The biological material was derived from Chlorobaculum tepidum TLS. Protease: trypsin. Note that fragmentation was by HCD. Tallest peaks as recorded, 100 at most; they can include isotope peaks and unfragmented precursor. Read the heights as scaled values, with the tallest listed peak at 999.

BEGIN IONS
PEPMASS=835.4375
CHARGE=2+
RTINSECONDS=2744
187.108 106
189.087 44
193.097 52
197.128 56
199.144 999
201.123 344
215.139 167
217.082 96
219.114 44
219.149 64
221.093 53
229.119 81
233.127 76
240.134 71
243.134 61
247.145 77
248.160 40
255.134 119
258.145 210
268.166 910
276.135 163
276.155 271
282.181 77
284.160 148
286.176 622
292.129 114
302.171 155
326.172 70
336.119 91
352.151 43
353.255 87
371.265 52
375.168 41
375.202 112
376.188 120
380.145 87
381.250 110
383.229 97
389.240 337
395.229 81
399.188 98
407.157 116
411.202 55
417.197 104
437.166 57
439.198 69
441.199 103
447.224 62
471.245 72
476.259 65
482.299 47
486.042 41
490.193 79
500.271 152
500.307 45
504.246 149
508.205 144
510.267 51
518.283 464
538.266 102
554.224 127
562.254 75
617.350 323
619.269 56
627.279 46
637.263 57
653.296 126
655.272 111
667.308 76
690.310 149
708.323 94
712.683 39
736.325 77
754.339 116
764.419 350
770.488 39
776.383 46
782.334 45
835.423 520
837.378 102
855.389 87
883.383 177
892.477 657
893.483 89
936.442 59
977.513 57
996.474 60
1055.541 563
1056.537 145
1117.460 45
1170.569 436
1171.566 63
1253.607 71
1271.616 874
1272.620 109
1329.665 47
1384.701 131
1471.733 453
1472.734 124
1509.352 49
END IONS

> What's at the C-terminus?
Lysine [K].

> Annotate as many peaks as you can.
276.155 -> y2, 389.240 -> y3, 518.283 -> y4, 617.350 -> y5, 764.419 -> y6, 892.477 -> y8, 1055.541 -> y9, 1170.569 -> y10, 1271.616 -> y11, 1384.701 -> y12, 1471.733 -> y13, 199.144 -> b2, 286.176 -> b3, 500.307 -> b5, 258.145 -> y2-H2O, 500.271 -> y4-H2O, 1253.607 -> y11-H2O, 268.166 -> b3-H2O, 381.250 -> b4-H2O, 482.299 -> b5-H2O, 187.108 -> int. VS, 189.087 -> int. TD-CO, 193.097 -> int. YG-CO, 197.128 -> int. IT-H2O, 201.123 -> int. SI, 215.139 -> int. IT, 217.082 -> int. TD, 219.114 -> int. AF, 219.149 -> int. FV-CO, 221.093 -> int. YG, 229.119 -> int. VE, 243.134 -> int. EI, 247.145 -> int. FV, 276.135 -> int. GAF, 284.160 -> int. SIT-H2O, 292.129 -> int. YGA, 302.171 -> int. SIT, 336.119 -> int. DYG, 375.202 -> int. GAFV, 376.188 -> int. FVE, 380.145 -> int. TDY, 407.157 -> int. DYGA, 417.197 -> int. SITD, 437.166 -> int. TDYG, 439.198 -> int. YGAF, 447.224 -> int. AFVE, 471.245 -> int. VEIE, 893.483 -> y8 isotope, 1056.537 -> y9 isotope, 1171.566 -> y10 isotope, 1272.620 -> y11 isotope, 1472.734 -> y13 isotope

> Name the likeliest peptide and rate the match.
- VVSITDYGAFVEIEK (confidence 0.99)

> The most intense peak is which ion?
You are looking at b2 at m/z 199.144, which corresponds to the first 2 residues (VV), charge 1+.

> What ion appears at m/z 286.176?
At m/z 286.176 the ion is b3, which denotes the first 3 residues (VVS), charge 1+.

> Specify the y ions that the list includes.
y2, y3, y4, y5, y6, y8, y9, y10, y11, y12 and y13.

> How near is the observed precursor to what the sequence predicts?
theoretical_mz=835.4378; error=-0.4 ppm.